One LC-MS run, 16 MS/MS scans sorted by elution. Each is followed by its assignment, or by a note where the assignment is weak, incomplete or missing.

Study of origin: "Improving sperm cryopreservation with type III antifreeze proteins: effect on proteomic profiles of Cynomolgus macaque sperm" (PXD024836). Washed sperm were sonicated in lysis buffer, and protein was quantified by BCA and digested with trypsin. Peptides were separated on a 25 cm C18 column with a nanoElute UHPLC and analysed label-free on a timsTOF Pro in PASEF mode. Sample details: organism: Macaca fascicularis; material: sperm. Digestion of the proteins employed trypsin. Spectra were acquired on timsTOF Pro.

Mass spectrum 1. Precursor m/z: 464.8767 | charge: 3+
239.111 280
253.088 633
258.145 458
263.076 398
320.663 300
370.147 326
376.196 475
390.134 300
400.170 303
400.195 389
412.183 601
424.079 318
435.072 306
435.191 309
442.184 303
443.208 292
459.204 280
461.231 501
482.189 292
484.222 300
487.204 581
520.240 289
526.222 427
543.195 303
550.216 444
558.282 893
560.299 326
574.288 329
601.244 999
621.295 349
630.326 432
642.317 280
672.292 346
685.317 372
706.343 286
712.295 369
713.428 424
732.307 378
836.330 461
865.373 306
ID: DHPHNYAPANEK
Probability correct: 75%
Competing matches: -
Measured neutral mass: 1391.608 Da
Marked peaks: 461.23 = y4; 558.28 = y5; 487.20 = b4; 601.24 = b5; 258.15 = y2-H2O; 459.20 = prec-NH3(3+); 412.18 = int PANE

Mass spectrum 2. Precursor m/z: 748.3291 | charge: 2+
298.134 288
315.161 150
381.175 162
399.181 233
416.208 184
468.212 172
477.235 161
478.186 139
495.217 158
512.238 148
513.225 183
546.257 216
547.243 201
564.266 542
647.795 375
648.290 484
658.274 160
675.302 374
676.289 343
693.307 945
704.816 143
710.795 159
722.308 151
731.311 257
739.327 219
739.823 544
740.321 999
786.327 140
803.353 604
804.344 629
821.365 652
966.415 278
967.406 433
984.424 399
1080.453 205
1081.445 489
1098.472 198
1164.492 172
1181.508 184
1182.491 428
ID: SNLT[Dehydrated]NYQESNTSR
Probability correct: 60%
Competing matches: SNLTNYQE[Dehydrated]SNTSR (20%)
The fragments leave the site open.
Measured neutral mass: 1494.644 Da
Marked peaks, taking the likeliest candidate: 477.24 = y4; 564.27 = y5; 693.31 = y6; 821.37 = y7; 984.42 = y8; 1098.47 = y9; 1181.51 = y10; 647.80 = y11(2+); 704.82 = y12(2+); 315.16 = b3; 512.24 = b5; 675.30 = b6; 803.35 = b7; 546.26 = y5-H2O; 547.24 = y5-NH3; 804.34 = y7-NH3; 966.42 = y8-H2O; 967.41 = y8-NH3; 1080.45 = y9-H2O; 1081.45 = y9-NH3; 298.13 = b3-NH3; 381.18 = b4-NH3; 495.22 = b5-NH3; 658.27 = b6-NH3; 786.33 = b7-NH3; 739.33 = prec-H2O(2+); 739.82 = prec-NH3(2+)

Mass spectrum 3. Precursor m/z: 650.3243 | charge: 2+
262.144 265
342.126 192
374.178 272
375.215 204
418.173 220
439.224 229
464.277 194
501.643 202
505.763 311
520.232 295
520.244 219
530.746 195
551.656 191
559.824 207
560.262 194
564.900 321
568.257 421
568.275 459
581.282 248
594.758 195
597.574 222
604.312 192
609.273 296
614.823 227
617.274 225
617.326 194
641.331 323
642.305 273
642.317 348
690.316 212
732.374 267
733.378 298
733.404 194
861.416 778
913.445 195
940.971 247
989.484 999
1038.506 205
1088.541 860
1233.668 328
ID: QT[Dehydrated]VQEVIEESR
Probability correct: 85%
Competing matches: -
Formula: C54H90N16O21 | Calculated mass: 1298.6466 Da | Matched intensity: 39% | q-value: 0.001 | Measured neutral mass: 1298.634 Da | Order taken from the database: Q1-T2, V6-I7, S10-R11
Marked peaks: 262.14 = y2; 520.23 = y4; 732.37 = y6; 861.42 = y7; 989.48 = y8; 1088.54 = y9; 439.22 = b4; 568.28 = b5; 1038.51 = b9; 641.33 = prec-H2O(2+)

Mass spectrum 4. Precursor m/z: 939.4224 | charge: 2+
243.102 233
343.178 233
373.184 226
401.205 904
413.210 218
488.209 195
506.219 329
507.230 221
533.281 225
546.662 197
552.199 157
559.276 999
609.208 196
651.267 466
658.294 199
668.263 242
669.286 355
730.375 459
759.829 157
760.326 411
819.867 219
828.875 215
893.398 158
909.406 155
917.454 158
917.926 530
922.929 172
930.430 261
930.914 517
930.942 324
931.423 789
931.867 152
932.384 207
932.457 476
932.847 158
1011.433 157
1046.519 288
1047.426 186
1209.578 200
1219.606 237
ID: GFSVDYYNTTK[Carbamyl]GTPER
Probability correct: 40%
Competing matches: -
Measured neutral mass: 1876.830 Da
Marked peaks: 401.21 = y3; 559.28 = y5; 730.38 = y6; 932.46 = y8; 1046.52 = y9; 1209.58 = y10; 506.22 = b5; 669.29 = b6; 1047.43 = b9; 828.88 = y14-NH3(2+); 373.18 = b4-H2O; 488.21 = b5-H2O; 651.27 = b6-H2O; 930.43 = prec-H2O(2+); 930.91 = prec-NH3(2+); 931.42 = prec-NH3(2+) 13C

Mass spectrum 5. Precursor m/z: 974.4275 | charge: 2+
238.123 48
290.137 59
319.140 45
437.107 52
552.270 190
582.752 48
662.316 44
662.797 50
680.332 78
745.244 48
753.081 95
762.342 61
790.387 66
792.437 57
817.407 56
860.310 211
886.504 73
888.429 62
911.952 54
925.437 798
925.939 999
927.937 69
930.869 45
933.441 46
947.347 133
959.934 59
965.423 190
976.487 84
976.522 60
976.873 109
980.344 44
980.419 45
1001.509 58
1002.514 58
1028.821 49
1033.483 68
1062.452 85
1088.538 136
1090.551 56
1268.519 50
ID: YALGFQHALSPSTS[Phospho]TC[Carbamidomethyl]K
Probability correct: 40%
Competing matches: YALGFQHALSPS[Phospho]TSTC[Carbamidomethyl]K (20%); YALGFQHALSPSTST[Phospho]C[Carbamidomethyl]K (15%); YALGFQHALSPST[Phospho]STC[Carbamidomethyl]K (10%)
The fragments leave the site open.
Measured neutral mass: 1946.840 Da
Marked peaks, taking the likeliest candidate: 860.31 = y7; 947.35 = y8; 1268.52 = y11; 552.27 = b5; 680.33 = b6; 888.43 = b8; 1001.51 = b9; 1088.54 = b10; 745.24 = y6-H2O; 762.34 = y7-H3PO4; 1033.48 = y10-H3PO4; 662.32 = b6-H2O; 925.44 = prec-H3PO4(2+); 965.42 = prec-H2O(2+); 925.94 = prec-H3PO4(2+) 13C; 1002.51 = b9 13C

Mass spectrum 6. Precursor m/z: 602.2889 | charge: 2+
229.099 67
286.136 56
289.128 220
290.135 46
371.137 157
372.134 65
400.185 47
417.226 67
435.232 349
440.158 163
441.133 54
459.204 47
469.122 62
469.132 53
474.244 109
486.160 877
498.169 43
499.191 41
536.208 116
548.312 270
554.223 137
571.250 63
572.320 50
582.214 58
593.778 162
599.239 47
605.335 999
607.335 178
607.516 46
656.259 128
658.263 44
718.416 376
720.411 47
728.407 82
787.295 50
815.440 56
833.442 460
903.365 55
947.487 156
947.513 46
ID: not identified
Measured neutral mass: 1202.563 Da

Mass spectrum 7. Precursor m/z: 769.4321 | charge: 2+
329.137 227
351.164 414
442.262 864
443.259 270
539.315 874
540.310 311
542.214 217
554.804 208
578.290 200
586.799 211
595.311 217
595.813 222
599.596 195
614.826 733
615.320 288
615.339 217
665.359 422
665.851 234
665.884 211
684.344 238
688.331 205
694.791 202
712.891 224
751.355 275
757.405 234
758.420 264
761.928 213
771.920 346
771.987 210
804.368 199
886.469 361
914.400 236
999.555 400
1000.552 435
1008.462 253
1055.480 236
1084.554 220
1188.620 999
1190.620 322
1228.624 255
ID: IPVHYYLIPPPTK
Probability correct: 55%
Competing matches: -
Measured neutral mass: 1536.850 Da
Marked peaks: 442.26 = y4; 539.32 = y5; 614.83 = y10(2+); 712.89 = y12(2+); 886.47 = b7; 999.56 = b8; 1000.55 = b8 13C

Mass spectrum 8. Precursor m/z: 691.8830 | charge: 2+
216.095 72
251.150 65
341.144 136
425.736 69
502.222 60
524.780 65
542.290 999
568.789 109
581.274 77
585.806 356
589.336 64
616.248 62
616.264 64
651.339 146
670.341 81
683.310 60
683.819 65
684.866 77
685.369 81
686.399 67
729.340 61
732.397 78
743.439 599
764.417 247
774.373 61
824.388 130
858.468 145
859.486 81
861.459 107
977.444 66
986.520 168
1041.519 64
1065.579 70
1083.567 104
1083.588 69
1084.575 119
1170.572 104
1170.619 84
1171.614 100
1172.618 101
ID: VLSPGADPMAALLK
Probability correct: 90%
Competing matches: -
Formula: C62H107N15O18S | Calculated mass: 1381.7639 Da | Matched intensity: 49% | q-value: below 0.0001 | Measured neutral mass: 1381.751 Da | Order taken from the database: V1-L2, G5-A6, P8-K14
Marked peaks: 743.44 = y7; 858.47 = y8; 986.52 = y10; 1083.57 = y11; 542.29 = y11(2+); 585.81 = y12(2+); 341.14 = int PGAD; 1084.58 = y11 13C

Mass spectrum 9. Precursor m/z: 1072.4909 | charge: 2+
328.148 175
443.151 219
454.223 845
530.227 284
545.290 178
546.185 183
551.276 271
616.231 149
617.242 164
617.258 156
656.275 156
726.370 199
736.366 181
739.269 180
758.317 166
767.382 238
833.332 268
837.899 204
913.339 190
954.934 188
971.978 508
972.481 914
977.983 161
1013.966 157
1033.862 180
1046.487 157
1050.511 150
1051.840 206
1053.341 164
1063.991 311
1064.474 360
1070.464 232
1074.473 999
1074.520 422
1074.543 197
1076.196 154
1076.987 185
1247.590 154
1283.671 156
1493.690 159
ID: TPEQC[Carbamidomethyl]PSVVSLLSESYNPH
Probability correct: 55%
Competing matches: -
Measured neutral mass: 2142.967 Da
Marked peaks: 530.23 = y4; 617.26 = y5; 833.33 = y7; 328.15 = b3; 616.23 = b5

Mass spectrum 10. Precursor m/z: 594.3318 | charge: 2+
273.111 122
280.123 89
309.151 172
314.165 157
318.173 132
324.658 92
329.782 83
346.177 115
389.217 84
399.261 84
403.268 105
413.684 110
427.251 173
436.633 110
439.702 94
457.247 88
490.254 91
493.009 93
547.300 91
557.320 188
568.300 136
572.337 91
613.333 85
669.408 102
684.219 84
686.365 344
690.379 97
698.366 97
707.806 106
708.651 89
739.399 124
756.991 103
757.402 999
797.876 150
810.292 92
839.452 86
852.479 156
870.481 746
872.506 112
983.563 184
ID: GFIIAEIVES[Dehydrated]K
Probability correct: 50%
Competing matches: GFIIAEIVE[Dehydrated]SK (35%)
The fragments leave the site open.
Measured neutral mass: 1186.649 Da
Marked peaks, taking the likeliest candidate: 557.32 = y5; 686.37 = y6; 757.40 = y7; 870.48 = y8; 983.56 = y9; 318.17 = b3; 739.40 = y7-H2O; 852.48 = y8-H2O; 613.33 = b6-H2O; 314.17 = int IAE; 427.25 = int IIAE

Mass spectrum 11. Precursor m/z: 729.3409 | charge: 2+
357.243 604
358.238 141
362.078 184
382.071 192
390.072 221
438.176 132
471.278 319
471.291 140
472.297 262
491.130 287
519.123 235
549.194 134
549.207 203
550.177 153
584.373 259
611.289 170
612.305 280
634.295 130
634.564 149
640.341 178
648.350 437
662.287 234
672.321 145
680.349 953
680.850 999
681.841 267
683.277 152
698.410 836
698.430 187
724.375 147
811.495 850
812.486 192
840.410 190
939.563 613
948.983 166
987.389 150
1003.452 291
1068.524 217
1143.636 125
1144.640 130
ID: M[Oxidation]S[Phospho]GFQINLNPLK
Probability correct: 99%
Competing matches: -
Formula: C61H101N16O21PS | Calculated mass: 1456.6786 Da | Matched intensity: 59% | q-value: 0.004 | Measured neutral mass: 1456.667 Da | Order taken from the database: M1-S2, G3-F4, P10-K12
Marked peaks: 357.24 = y3; 471.29 = y4; 584.37 = y5; 698.41 = y6; 811.50 = y7; 939.56 = y8; 1143.64 = y10; 519.12 = b4; 987.39 = b8; 549.21 = b5-H3PO4; 662.29 = b6-H3PO4; 1003.45 = b9-H3PO4; 491.13 = a4; 680.35 = prec-H3PO4(2+); 680.85 = prec-H3PO4(2+) 13C; 1144.64 = y10 13C

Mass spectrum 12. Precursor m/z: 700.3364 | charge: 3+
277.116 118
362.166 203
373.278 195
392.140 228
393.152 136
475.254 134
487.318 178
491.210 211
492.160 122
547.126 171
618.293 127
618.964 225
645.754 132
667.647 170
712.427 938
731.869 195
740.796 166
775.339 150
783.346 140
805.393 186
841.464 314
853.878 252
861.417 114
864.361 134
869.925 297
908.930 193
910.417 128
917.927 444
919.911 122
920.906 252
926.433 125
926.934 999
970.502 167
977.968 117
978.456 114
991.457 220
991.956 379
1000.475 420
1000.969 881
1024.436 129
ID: VFSGQSERSSSGLLEWDSK
Probability correct: 30%
Competing matches: -
Measured neutral mass: 2097.987 Da
Marked peaks: 926.93 = y17(2+); 618.29 = y17(3+); 1000.48 = y18(2+); 978.46 = b9; 917.93 = y17-H2O(2+); 991.46 = y18-H2O(2+); 991.96 = y18-NH3(2+); 1000.97 = y18(2+) 13C

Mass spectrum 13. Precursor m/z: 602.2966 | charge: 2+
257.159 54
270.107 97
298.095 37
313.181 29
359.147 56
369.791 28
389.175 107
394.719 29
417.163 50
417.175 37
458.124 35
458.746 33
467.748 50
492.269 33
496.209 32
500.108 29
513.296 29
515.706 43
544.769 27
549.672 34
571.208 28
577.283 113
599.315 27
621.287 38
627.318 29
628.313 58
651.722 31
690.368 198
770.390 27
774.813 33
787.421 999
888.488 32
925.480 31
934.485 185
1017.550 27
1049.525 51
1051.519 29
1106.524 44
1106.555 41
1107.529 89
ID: PGDFPLSSEVR
Probability correct: 99%
Competing matches: -
Formula: C53H82N14O18 | Calculated mass: 1202.5932 Da | Matched intensity: 71% | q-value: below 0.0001 | Measured neutral mass: 1202.579 Da | Order taken from the database: S7-R11
Marked peaks: 577.28 = y5; 690.37 = y6; 787.42 = y7; 934.49 = y8; 467.75 = y8(2+); 1049.53 = y9; 1106.56 = y10; 270.11 = b3; 417.18 = b4; 627.32 = b6; 257.16 = y2-NH3; 770.39 = y7-NH3; 458.75 = y8-H2O(2+); 544.77 = y10-H2O(2+); 496.21 = b5-H2O; 389.18 = a4; 599.32 = a6

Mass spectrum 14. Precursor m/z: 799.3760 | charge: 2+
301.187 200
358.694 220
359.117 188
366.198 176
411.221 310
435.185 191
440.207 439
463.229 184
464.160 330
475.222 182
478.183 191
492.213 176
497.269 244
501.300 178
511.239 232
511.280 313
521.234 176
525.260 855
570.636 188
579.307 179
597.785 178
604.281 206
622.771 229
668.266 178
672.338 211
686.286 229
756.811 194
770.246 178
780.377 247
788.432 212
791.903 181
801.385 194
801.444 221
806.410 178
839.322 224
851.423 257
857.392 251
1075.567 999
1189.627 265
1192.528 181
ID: AVPEAAAMDYVGGYAL
Probability correct: 55%
Competing matches: -
Measured neutral mass: 1596.737 Da
Marked peaks: 366.20 = y3; 579.31 = y6; 857.39 = y8

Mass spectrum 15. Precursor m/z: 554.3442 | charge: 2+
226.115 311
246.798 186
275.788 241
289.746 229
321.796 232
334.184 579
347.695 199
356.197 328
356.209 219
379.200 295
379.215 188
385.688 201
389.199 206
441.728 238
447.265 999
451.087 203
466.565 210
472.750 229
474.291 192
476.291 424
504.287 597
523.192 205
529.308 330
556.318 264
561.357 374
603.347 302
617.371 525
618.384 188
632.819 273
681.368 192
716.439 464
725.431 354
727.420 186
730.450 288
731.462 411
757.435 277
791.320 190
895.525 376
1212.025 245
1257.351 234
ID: LVGLPVHLLF
Probability correct: 75%
Competing matches: -
Measured neutral mass: 1106.674 Da
Marked peaks: 529.31 = y4; 725.43 = y6; 895.53 = y8; 716.44 = b7

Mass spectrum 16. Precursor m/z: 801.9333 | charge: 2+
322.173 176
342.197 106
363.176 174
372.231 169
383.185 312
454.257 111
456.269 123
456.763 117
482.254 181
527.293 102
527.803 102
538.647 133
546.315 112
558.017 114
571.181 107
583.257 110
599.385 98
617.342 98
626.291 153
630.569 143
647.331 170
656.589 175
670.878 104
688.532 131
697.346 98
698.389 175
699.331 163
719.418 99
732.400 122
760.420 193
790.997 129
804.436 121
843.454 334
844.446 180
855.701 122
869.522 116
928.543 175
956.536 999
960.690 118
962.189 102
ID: DLEKPFLLPVEGVF
Probability correct: 70%
Competing matches: -
Measured neutral mass: 1601.852 Da
Marked peaks: 322.17 = y3; 647.33 = y6; 760.42 = y7; 843.45 = b7; 956.54 = b8; 527.29 = b9(2+); 928.54 = a8; 482.25 = int PVEGV